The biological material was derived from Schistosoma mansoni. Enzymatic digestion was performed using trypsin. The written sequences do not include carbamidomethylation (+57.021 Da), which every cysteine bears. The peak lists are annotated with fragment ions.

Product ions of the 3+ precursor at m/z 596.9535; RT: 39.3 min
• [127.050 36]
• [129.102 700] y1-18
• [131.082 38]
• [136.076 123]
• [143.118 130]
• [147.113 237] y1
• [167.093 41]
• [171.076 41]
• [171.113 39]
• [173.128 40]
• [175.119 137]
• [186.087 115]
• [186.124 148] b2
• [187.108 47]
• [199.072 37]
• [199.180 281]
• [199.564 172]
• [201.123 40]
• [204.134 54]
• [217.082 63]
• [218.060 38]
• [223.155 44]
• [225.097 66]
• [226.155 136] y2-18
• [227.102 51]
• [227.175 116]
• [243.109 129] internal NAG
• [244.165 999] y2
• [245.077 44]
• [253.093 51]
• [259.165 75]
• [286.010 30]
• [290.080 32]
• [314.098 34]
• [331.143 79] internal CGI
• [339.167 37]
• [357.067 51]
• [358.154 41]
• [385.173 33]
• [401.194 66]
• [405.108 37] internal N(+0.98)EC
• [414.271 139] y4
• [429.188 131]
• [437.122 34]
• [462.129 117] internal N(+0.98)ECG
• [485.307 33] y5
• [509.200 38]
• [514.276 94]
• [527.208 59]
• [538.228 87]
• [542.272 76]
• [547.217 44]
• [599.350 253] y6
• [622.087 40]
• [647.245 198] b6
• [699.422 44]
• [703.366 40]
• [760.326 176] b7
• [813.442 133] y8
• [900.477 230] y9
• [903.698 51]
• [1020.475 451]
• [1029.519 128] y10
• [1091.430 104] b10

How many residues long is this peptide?
A total of 17 residues.

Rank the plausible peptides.
GKN(+0.98)ECGIESDVNAGIPK
Match confidence: 90%
Other contenders: n/a

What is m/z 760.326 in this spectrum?
At m/z 760.326: b7, corresponding to the first 7 residues (GKNECGI), charge 1+.

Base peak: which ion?
The signal at m/z 244.165 is annotated y2: the last 2 residues (PK), charge 1+.

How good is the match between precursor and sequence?
theoretical_mz=596.9526; error=+1.5 ppm.

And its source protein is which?
Cathepsin B-like cysteine proteinase (cb2, Q95PM1), residues 328 to 344.